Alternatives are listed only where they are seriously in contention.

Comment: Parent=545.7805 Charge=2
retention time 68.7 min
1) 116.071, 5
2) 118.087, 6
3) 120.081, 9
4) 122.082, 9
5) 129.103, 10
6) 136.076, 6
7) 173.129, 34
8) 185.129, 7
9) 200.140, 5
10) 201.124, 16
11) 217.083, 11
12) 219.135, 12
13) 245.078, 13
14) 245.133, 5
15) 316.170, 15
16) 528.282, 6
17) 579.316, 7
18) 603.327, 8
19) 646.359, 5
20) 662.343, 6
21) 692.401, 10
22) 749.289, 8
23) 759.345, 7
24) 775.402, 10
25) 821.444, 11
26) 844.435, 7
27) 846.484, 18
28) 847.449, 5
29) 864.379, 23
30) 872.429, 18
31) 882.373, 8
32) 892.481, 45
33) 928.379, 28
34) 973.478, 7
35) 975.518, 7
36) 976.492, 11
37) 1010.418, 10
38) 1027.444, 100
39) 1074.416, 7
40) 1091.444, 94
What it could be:
1. DETARWITV (prob. 0.99)
Modified residues: none | Chemical formula: C48H75N13O16 | Theoretical neutral mass: 1089.5455 Da | Error: +0.9 ppm | Bond coverage: 4 of 8 | Protein: Transmembrane protein 11, mitochondrial (TMEM11, P17152) | Location: 69-77 | Protein's organism: Homo sapiens | Order not shown by the fragments: D1-E2, T3-W6
Explained peaks: 872.429 -> b7, 846.484 -> y7, 201.124 -> y2-H2O, 245.078 -> b2, 219.135 -> y2, 217.083 -> a2, 759.345 -> b6, 973.478 -> b8, 844.435 -> a7, 118.087 -> y1

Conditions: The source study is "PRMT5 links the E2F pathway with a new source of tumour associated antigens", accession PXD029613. Biological source: Homo sapiens. The sample: strain: HCT116; material: colon cancer cells. Prep note: protease digestion skipped. MS/MS acquired on Orbitrap Fusion Lumos.